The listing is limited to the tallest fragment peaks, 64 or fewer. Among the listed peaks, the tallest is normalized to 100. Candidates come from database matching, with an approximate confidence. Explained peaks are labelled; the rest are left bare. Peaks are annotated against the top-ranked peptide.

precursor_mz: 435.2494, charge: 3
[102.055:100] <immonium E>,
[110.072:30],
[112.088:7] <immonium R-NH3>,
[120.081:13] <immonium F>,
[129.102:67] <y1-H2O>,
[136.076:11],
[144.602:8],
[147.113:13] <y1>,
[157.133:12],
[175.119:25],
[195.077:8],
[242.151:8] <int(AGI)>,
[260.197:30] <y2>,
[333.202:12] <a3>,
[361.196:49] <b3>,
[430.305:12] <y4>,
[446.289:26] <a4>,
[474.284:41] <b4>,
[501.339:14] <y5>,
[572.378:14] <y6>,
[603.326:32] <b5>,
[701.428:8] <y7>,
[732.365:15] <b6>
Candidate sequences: {"RGFIEEAAGILK": "confident, 99%"}
Elemental formula: C59H98N16O17
Calculated mass: 1302.7296 Da
Precursor mass error: -2.5 ppm
Intensity explained: 83%
Backbone bonds with an ion: 8 of 11
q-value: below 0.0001
Measured neutral mass: 1302.726 Da

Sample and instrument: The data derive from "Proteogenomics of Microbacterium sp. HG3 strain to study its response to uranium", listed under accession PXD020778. The origin of the sample is Microbacterium sp. Conditions of this sample: strain: HG3. Digestion: trypsin. Spectrometer: Q Exactive HF.